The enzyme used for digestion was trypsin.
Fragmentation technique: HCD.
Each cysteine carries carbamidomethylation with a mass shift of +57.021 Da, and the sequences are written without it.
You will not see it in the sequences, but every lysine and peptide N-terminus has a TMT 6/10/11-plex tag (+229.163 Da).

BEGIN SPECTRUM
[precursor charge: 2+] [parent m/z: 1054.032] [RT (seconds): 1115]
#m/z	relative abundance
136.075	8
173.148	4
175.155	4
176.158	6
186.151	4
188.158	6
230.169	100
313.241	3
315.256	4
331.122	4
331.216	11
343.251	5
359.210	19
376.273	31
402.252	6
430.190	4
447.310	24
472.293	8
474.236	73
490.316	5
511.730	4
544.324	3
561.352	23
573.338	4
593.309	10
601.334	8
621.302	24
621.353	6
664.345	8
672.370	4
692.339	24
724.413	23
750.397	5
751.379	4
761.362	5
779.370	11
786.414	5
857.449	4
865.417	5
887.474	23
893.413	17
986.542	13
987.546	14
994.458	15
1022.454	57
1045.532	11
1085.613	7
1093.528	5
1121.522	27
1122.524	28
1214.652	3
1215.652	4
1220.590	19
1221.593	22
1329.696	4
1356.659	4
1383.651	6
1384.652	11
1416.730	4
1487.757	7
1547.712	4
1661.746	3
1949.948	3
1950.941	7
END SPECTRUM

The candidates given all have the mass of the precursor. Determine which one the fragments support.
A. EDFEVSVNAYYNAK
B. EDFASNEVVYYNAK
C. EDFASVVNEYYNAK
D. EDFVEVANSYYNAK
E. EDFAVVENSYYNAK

B fits best. Matched b and y ions stand at 10 for A, 18 for B, 12 for C, 10 for D and 11 for E.

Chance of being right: 99%
Annotated peaks: {"imm. Y": 136.075, "tag ion": 230.169, "int(SNE)": 331.122, "a1": 331.216, "b1": 359.210, "y1": 376.273, "int(SNEV)": 430.190, "y2": 447.310, "b2": 474.236, "y3-NH3": 544.324, "y3": 561.352, "a3": 593.309, "b3": 621.302, "a4": 664.345, "b4": 692.339, "y4": 724.413, "a5": 751.379, "b5-H2O": 761.362, "b5": 779.370, "a6": 865.417, "y5": 887.474, "b6": 893.413, "y6": 986.542, "y6 M+1": 987.546, "a7": 994.458, "b7": 1022.454, "y7": 1085.613, "a8": 1093.528, "b8": 1121.522, "b8 M+1": 1122.524, "y8": 1214.652, "y8 M+1": 1215.652, "b9": 1220.590, "b9 M+1": 1221.593, "b10": 1383.651}
Probably mixed in: LEEAGGATSAQIEMNK (2+, m/z 1054.05): b2 472.293, y2 490.316, b3 601.334, y3 621.353, b4 672.370, y4 750.397, b6 786.414, b7 857.449, b9 1045.532